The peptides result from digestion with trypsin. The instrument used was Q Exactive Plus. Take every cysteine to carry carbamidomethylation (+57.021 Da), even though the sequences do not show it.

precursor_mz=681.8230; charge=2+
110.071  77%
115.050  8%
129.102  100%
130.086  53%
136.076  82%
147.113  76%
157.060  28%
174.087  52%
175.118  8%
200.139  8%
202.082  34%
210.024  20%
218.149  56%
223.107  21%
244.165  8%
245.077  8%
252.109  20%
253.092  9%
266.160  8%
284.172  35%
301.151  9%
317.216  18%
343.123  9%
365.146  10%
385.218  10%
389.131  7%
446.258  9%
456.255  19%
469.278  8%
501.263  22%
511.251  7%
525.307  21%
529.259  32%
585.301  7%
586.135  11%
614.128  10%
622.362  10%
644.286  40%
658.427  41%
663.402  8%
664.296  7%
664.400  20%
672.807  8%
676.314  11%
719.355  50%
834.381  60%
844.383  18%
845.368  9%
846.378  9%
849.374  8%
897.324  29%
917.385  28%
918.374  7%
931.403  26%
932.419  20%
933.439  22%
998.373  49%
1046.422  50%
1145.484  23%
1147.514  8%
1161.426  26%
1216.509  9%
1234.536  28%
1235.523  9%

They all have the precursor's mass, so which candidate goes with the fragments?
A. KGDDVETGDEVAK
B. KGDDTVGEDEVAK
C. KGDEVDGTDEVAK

Chosen: C (KGDEVDGTDEVAK).

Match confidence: almost certain
Peak identities: 129.102: y(1)-H2O+; 130.086: y(1)-NH3+; 147.113: y(1)+; 200.139: y(2)-H2O+; 218.149: y(2)+; 301.151: b(3)+; 317.216: y(3)+; 389.131: int(DGTD); 446.258: y(4)+; 501.263: a(5)+; 511.251: b(5)-H2O+; 529.259: b(5)+; 644.286: b(6)+; 672.807: precursor-H2O++; 719.355: y(7)+; 834.381: y(8)+; 917.385: b(9)+; 933.439: y(9)+; 1046.422: b(10)+; 1145.484: b(11)+; 1234.536: y(12)+